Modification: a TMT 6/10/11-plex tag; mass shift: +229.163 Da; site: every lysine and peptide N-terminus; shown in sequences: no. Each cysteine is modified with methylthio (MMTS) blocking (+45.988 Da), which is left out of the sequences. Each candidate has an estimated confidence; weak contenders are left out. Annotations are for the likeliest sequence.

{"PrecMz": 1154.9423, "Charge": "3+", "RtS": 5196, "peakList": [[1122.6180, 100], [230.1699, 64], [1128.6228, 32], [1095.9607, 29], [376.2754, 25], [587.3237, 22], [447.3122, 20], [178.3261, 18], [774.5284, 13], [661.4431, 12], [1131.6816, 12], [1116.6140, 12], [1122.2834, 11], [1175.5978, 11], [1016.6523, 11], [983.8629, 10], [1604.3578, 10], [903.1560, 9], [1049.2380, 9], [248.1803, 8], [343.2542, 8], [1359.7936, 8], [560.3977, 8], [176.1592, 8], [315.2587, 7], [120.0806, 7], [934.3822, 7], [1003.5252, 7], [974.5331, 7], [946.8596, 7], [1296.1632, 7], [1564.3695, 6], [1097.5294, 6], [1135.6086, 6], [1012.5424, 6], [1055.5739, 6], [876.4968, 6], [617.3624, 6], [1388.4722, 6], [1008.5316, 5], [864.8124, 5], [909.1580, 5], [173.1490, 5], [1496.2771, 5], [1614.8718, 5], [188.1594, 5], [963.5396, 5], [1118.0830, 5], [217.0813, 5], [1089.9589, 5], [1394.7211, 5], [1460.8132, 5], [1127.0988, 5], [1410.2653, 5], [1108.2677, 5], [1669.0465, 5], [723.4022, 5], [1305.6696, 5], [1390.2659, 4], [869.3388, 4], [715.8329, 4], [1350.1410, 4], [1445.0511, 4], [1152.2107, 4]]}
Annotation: y1 (376.2754), y2 (447.3122), y3 (560.3977), y4 (661.4431), y5 (774.5284), y7 (1016.6523), y8 (1131.6816), y10 (1359.7936), y19^2 (1496.2771), b1 (343.2542), b3 (587.3237), b6-H3PO4 (934.3822), b11-H3PO4^2 (1003.5252), b16-H3PO4^2 (1296.1632), a1 (315.2587), prec-H3PO4^3 (1122.2834), intact tag (230.1699)
Peptide call: LEDECS[Phospho]ELKKDIDDLELTLAK (0.99)
Error: -1.4 ppm | Share of listed intensity explained: 36% | Backbone bonds with an ion: 11 of 20 | Residues whose order the peaks leave open: E4-D11, I12-D13, L15-E16

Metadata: The material is from Mus musculus. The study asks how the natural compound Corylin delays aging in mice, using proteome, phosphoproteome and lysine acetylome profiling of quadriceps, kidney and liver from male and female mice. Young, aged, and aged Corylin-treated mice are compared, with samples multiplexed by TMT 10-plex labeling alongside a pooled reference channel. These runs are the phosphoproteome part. Sample details: strain: C57BL/6J; material: quadriceps muscle; extract: TiO2 phosphopeptide enrichment (acetyl-lysine flow-through); sex: female; mixed groups: young, aged, aged + Corylin, pooled reference. enzyme=trypsin. The mass spectrometer used for acquisition was Orbitrap Fusion Lumos.